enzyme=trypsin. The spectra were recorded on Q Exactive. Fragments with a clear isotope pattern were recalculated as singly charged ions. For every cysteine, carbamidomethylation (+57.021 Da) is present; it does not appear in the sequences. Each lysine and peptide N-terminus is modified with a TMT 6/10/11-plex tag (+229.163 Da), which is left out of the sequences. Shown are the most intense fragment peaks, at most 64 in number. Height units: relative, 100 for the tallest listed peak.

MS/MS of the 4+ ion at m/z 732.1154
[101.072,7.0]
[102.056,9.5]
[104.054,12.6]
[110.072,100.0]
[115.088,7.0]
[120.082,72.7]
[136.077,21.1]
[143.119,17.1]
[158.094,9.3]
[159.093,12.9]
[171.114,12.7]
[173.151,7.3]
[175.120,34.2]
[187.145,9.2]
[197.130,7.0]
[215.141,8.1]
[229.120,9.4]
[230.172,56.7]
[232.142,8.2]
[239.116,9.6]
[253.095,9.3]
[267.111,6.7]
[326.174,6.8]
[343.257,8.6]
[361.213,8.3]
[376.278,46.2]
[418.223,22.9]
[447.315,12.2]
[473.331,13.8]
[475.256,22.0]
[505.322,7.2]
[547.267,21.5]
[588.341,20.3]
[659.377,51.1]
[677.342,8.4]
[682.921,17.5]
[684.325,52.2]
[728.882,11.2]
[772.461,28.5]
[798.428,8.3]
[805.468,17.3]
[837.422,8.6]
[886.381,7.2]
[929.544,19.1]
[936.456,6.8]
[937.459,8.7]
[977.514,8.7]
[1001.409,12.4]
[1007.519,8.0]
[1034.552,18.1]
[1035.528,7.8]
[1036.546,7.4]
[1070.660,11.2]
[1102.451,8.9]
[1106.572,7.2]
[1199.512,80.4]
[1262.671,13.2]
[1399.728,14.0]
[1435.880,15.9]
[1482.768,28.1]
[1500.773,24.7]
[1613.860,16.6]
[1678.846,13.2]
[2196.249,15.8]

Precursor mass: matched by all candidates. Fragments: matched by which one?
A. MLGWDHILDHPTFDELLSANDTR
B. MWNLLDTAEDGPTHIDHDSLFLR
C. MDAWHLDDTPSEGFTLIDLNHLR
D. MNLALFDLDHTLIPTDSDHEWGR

Answer: D
Matching the b and y ions to the spectrum gives 2 for A, 4 for B, 3 for C and 19 for D.

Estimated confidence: 0.99
Peak assignments: 110.07 is imm H, 1199.51 is y10, 120.08 is imm F, 230.17 is intact tag, 684.33 is y5, 659.38 is b4, 175.12 is y1, 772.46 is b5, 1482.77 is b11-H2O, 1500.77 is b11, 418.22 is y3, 475.26 is b2, 547.27 is y4, 588.34 is b3, 1034.55 is b7, 1613.86 is b12, 1399.73 is b10, 1262.67 is b9, 159.09 is imm W, 104.05 is imm M, 1001.41 is y8, 239.12 is internal HT, 102.06 is imm E, 229.12 is internal DL, 158.09 is y1-NH3, 253.10 is internal DH, 187.15 is internal TL-CO, 1102.45 is y9, 937.46 is y16-H2O 2+, 798.43 is b12-H2O 2+, 361.21 is b1, 232.14 is y2, 215.14 is internal TL, 886.38 is y7, 197.13 is internal TL-H2O, 267.11 is internal HE